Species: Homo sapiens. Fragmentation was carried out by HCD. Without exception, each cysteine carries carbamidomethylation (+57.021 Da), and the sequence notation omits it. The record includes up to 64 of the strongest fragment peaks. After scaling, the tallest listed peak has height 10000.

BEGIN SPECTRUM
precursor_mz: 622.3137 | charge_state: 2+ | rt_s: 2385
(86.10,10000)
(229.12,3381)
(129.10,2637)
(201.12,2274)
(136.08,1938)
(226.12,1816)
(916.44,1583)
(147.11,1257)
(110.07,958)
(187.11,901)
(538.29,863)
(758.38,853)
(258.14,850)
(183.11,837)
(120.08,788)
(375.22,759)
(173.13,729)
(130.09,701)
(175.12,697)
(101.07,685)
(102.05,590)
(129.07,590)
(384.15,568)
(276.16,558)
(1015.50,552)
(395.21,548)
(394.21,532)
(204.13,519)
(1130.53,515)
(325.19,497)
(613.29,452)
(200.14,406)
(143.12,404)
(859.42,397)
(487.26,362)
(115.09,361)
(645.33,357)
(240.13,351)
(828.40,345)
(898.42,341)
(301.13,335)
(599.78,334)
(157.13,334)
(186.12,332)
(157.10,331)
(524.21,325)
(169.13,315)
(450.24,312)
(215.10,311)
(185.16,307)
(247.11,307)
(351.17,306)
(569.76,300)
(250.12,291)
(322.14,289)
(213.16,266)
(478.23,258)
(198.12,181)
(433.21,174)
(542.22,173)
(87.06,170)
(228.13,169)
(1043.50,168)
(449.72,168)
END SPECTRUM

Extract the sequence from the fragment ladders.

Precursor neutral mass is 1242.613 Da (m/z 622.3137, charge state 2+).

y series, reading in from the C-terminus, initial value water plus a proton (19.018):
y1 147.11: +128.09 = K
y2 276.16: +129.05 = E
y3 375.22: +99.06 = V
y4 538.29: +163.07 = Y
y(n) 859.42: +321.13 = a gap (residues unknown)
y(n) 916.44: +57.02 = G
y(n) 1015.50: +99.06 = V
y(n) 1130.53: +115.03 = D
Delta mass, final y ion to intact peptide (MH+): 113.09 = L/I

What the steps support is LDVG{321.13}YVEK; they leave the rest open. L is written for L/I.

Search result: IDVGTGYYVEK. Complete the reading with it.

Gap 321.13 -> TGY (321.132)
The peptide's calculated mass is 1242.613 Da.

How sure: very strong
Peak identities: 86.10 imm L/I | 102.05 imm E | 129.10 y1-H2O | 130.09 y1-NH3 | 136.08 imm Y | 147.11 y1 | 157.10 int VG | 187.11 int DV-CO | 201.12 a2 | 215.10 int DV | 229.12 b2 | 258.14 y2-H2O | 276.16 y2 | 322.14 int TGY | 375.22 y3 | 384.15 int GYY | 449.72 y8-H2O²⁺ | 538.29 y4 | 859.42 y7 | 898.42 y8-H2O | 916.44 y8 | 1015.50 y9 | 1130.53 y10